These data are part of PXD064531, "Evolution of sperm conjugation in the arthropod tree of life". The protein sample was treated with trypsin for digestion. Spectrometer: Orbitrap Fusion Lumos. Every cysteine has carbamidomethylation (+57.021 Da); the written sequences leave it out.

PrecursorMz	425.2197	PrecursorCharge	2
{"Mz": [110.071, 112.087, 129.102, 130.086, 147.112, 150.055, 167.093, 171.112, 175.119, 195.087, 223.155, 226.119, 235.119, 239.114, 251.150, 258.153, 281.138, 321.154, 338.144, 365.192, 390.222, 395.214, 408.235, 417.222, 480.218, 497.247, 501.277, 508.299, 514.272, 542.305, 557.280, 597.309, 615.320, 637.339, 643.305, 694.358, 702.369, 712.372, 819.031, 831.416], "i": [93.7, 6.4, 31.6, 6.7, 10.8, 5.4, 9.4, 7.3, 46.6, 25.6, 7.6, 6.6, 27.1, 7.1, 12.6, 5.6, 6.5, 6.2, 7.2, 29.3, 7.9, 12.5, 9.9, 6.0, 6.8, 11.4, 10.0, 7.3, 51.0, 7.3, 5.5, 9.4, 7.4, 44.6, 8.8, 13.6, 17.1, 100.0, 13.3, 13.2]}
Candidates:
- HPTPQNR - 0.99
Modifications: none
Molecular formula: C35H56N14O11
Share of listed intensity explained: 52%
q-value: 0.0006
Protein: Uncharacterized protein (g.18689, A0A1B6FZG5)
Measured neutral mass: 848.425 Da
What each peak is:
ion	m/z
imm(H)	110.07
imm(R-NH3)	112.09
y1	175.12
PQ internal	226.12
b2	235.12
y3	417.22
y4-NH3	497.25
y4	514.27
y5-H2O	597.31
y5	615.32
y6-H2O	694.36
y6	712.37